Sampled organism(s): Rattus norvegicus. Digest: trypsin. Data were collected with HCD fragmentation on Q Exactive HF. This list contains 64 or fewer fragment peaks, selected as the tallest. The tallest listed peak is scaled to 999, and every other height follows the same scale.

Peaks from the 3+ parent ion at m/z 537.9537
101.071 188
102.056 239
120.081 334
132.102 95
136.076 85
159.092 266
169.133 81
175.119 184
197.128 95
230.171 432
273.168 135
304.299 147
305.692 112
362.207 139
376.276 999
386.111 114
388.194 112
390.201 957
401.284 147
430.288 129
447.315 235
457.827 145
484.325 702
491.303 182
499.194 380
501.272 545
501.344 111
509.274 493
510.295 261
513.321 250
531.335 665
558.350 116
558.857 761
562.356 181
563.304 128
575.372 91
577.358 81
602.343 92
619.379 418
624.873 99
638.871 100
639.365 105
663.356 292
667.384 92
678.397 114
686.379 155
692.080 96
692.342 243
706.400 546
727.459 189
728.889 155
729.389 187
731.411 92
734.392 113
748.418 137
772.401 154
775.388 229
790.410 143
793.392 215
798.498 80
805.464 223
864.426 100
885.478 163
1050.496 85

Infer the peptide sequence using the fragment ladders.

Precursor neutral mass is 1610.839 Da (m/z 537.9537, charge state 3+).

y ions in order from the C-terminus, measured from water plus a proton (19.018):
y1 376.276: +357.258 = K(+229.16)
y2 562.356: +186.080 = W
y3 619.379: +57.023 = G
y4 748.418: +129.039 = E
Delta (MH+ - last y): 863.43 = a gap that this step does not resolve

Here is the b series, read from the N-terminus and starting from a proton (1.007):
b 563.304: +562.297 = a gap that may be F + W, or M(+15.99) + W, after taking off the terminal +229.16 (this step gives no order)
b 692.342: +129.038 = E
b 793.392: +101.050 = T
b 864.426: +71.034 = A
b 1050.496: +186.070 = a gap that may be W, or A + D, or E + G (this step gives no order)
Last b ion to whole peptide (MH+, less water): 543.34 = a gap that may be K(+229.16) + W (this step gives no order)

Result: {562.297}ETAEGWK(+229.16), incomplete where a mass is shown.

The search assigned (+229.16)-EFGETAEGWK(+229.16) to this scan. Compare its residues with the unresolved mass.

562.297 Da is (+229.16)-EFG, whose residues add up to 562.295.
Peptide mass: 1610.835 Da (calculated).

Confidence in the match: confident, 99%
Ion assignments: 376.276 y1; 562.356 y2; 619.379 y3; 748.418 y4; 563.304 b3; 692.342 b4; 793.392 b5; 864.426 b6; 1050.496 b8; 273.168 y2-NH3(2+); 602.343 y3-NH3; 775.388 b5-H2O; 102.056 imm E; 120.081 imm F; 159.092 imm W; 230.171 intact tag
Likely co-fragmented peptide: (+229.16)-YLAEVAAGDDK(+229.16), 3+, precursor 537.30. Ions: 491.303 y2; 577.358 b3; 663.356 y4; 706.400 b4; 734.392 y5; 805.464 b5